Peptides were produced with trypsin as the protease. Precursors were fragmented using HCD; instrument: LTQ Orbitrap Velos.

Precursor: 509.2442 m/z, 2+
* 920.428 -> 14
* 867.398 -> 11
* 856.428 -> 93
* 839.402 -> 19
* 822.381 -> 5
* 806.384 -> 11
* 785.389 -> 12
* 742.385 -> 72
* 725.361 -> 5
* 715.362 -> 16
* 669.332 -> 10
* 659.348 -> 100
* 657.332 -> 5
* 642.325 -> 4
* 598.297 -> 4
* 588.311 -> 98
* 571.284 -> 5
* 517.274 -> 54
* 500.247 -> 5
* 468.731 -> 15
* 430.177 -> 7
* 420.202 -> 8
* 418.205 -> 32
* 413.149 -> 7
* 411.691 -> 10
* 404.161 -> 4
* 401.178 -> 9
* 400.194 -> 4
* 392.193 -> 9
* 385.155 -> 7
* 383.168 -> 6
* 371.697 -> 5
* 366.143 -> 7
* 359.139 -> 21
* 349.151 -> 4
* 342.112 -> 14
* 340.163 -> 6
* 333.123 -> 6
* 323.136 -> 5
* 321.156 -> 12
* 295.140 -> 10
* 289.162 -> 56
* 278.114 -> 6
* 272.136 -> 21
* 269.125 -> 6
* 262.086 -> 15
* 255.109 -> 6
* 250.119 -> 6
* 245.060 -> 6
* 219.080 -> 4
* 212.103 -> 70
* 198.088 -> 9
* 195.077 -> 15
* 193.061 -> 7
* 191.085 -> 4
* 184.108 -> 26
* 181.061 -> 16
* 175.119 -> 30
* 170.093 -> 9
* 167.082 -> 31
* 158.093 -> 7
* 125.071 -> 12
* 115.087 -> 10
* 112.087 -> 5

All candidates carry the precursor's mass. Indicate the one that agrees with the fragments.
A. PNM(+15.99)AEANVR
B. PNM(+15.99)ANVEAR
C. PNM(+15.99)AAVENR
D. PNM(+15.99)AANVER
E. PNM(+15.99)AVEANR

Option C. Ion types: b and y; matched: 8 for A, 8 for B, 11 for C, 9 for D and 9 for E.

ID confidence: very high
Ion assignments: 659.348 (y6), 588.311 (y5), 856.428 (y8-CH4SO), 742.385 (y7-CH4SO), 212.103 (b2), 289.162 (y2), 517.274 (y4), 418.205 (y3), 175.119 (y1), 184.108 (a2), 272.136 (y2-NH3), 359.139 (b3), 195.077 (b2-NH3), 262.086 (internal-NM(+15.99)), 342.112 (b3-NH3), 920.428 (y8), 806.384 (y7), 295.140 (b3-CH4SO), 401.178 (y3-NH3), 413.149 (b4-NH3), 158.093 (y1-NH3), 430.177 (b4), 333.123 (internal-NM(+15.99)A), 571.284 (y5-NH3), 112.087 (immonium R-NH3), 400.194 (y3-H2O), 404.161 (internal-NM(+15.99)AA), 219.080 (internal-M(+15.99)A), 642.325 (y6-NH3), 191.085 (internal-M(+15.99)A-CO)